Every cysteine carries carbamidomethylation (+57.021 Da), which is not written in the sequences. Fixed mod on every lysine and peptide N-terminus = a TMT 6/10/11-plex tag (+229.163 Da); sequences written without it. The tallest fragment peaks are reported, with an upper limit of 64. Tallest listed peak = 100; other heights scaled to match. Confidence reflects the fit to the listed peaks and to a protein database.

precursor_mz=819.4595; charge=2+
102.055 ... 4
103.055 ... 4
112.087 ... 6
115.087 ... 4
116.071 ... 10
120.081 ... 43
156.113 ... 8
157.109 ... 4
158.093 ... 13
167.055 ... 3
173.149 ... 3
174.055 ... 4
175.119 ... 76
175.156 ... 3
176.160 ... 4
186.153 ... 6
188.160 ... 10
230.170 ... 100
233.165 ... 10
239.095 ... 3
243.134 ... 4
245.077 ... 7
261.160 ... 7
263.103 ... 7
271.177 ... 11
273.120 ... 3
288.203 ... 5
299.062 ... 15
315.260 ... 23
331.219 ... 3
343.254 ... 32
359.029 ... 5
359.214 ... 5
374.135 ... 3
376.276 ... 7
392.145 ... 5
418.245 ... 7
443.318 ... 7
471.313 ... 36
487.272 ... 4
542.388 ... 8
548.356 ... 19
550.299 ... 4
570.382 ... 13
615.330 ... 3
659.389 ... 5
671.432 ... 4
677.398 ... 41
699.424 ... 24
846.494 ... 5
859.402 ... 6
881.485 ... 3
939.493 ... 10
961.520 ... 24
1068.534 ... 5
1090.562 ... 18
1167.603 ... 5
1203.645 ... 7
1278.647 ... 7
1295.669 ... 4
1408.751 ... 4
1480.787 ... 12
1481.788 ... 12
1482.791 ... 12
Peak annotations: 175.119: y1 +R | 288.203: y2 +L | 548.356: y4 +LF | 677.398: y5 +E | 939.493: y7 +FD | 1068.534: y8 +E | 1167.603: y9 +V | 1295.669: y10 +Q | 343.254: b1 +L | 471.313: b2 +Q | 570.382: b3 +V | 699.424: b4 +E | 846.494: b5 +F | 961.520: b6 +D | 1090.562: b7 +E | 1203.645: b8 +L | 157.109: y1-H2O | 158.093: y1-NH3 | 271.177: y2-NH3 | 418.245: y3-NH3 | 659.389: y5-H2O | 1278.647: y10-NH3 | 315.260: a1 | 443.318: a2 | 542.388: a3 | 671.432: a4 | 233.165: int. LF-CO | 243.134: int. EL | 245.077: int. DE | 261.160: int. LF | 263.103: int. FD | 374.135: int. EFD-H2O | 392.145: int. EFD | 102.055: imm E | 112.087: imm R-NH3 | 120.081: imm F | 230.170: intact tag
Proposed peptide: LQVEFDELFLR - high, 99%
Backbone bonds with an ion: 10 of 10
Protein: Ectopic P granules protein 5 homolog (Epg5, Q80TA9)
Location: 675-685
Protein's organism: Mus musculus
Order not shown by the fragments: none

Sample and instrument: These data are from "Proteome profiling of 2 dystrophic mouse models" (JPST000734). The sample was sourced from Mus musculus. The proteins were cleaved with trypsin. The measurements used Q Exactive as the mass spectrometer and HCD for fragmentation.